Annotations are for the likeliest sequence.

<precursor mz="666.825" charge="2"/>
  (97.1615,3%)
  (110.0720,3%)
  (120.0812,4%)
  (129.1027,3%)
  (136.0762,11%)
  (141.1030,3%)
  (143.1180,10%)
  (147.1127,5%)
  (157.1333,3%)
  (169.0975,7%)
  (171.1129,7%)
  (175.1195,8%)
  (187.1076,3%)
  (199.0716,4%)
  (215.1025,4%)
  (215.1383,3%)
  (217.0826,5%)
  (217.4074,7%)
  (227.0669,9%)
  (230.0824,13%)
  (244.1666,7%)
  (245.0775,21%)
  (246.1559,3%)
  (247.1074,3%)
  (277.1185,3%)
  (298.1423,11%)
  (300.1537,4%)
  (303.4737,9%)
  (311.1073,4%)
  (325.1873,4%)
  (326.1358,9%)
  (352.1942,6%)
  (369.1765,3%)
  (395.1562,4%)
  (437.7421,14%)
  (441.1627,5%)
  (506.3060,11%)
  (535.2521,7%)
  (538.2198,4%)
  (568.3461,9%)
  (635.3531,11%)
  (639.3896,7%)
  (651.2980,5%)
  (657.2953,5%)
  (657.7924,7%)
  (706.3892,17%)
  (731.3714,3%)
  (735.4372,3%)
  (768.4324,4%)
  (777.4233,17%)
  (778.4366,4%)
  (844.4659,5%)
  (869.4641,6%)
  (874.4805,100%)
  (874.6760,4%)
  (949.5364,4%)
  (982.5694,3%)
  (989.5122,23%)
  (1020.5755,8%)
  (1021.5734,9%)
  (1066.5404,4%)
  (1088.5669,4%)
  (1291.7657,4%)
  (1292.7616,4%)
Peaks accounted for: 175.1195: y1+; 246.1559: y2+; 506.3060: y4+; 635.3531: y5+; 706.3892: y6+; 777.4233: y7+; 874.4805: y8+; 437.7421: y8++; 989.5122: y9+; 1088.5669: y10+; 245.0775: b2+; 227.0669: b2-H2O+; 326.1358: b3-H2O+; 441.1627: b4-H2O+; 538.2198: b5-H2O+; 217.0826: a2+; 141.1030: internal-PA-CO; 169.0975: internal-PA; 187.1076: internal-DV-CO; 215.1025: internal-DV; 277.1185: internal-EF; 369.1765: internal-PAAE; 120.0812: imm(F)
Candidate peptides:
  EDVDPAAEFLAR (0.99)
Mods: none; Elemental formula: C58H89N15O21; Calculated monoisotopic mass: 1331.6357 Da; Explained intensity: 56%; Bond coverage: 9 of 11; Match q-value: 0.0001

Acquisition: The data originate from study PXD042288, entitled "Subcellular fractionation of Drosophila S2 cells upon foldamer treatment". Source organism: Drosophila melanogaster. Sample conditions: material: cultured cells; medium: Schneider's Drosophila medium; time: 48 h. Proteolysis was carried out with trypsin. Data were collected with HCD fragmentation on Q Exactive HF.